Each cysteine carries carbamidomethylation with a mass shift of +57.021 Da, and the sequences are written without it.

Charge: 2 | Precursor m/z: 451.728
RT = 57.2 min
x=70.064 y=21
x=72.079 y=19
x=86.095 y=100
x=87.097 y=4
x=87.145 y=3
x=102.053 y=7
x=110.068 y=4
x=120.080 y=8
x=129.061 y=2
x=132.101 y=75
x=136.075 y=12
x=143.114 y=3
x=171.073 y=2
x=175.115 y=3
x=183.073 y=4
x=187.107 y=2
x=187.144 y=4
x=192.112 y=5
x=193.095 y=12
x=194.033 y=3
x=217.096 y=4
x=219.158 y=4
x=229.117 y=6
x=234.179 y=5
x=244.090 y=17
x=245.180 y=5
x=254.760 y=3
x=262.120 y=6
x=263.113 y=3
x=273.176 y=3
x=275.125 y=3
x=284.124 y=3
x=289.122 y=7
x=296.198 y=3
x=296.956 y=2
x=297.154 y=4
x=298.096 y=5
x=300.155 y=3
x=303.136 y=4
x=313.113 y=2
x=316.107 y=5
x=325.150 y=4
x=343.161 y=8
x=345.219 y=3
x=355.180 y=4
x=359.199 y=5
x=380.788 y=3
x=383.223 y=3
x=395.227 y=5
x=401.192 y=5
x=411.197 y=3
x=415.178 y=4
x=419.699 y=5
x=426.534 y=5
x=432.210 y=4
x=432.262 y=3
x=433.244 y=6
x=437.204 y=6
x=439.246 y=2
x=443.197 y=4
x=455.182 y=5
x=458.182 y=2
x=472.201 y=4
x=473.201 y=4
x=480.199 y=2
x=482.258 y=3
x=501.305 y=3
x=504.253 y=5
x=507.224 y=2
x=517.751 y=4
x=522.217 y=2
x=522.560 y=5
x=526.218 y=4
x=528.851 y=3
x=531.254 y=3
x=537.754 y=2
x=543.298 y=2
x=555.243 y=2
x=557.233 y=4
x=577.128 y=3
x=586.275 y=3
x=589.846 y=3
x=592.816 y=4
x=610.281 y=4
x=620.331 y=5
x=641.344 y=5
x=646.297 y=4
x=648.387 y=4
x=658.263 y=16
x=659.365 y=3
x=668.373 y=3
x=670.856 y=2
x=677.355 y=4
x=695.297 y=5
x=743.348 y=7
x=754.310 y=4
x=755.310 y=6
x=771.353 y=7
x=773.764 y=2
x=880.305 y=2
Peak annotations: y1 132.101, y2 245.180, y6 659.365, b2 244.090, b3 343.161, b4 472.201, b6 658.263, b7 771.353, y6-H2O 641.344, b3-H2O 325.150, b4-NH3 455.182, b5-NH3 526.218, b7-NH3 754.310, a7 743.348, internal EV 229.117, internal VEA 300.155, internal VEAD 415.178, V immonium 72.079, L/I immonium 86.095, E immonium 102.053, L/I immonium iso1 87.097
Interpretation: NEVEADLI (prob. 90%)
PTMs: none; Molecular formula: C38H63N9O16; Matched intensity: 48%; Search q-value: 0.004; Protein: A-type ATP synthase subunit C (atpC, I3R1C9); Taxon: Haloferax mediterranei; Precursor neutral mass: 901.441 Da; Residues the ladder does not order: N1-E2, A5-D6

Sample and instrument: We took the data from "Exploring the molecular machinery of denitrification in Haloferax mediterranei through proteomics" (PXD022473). Source organism: Haloferax mediterranei ATCC 33500. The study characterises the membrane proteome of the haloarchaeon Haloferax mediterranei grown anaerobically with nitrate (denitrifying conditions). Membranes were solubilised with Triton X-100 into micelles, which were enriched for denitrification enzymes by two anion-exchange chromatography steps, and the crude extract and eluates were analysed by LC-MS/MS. Proteolysis was carried out with trypsin. MS2 fragmentation method: CID.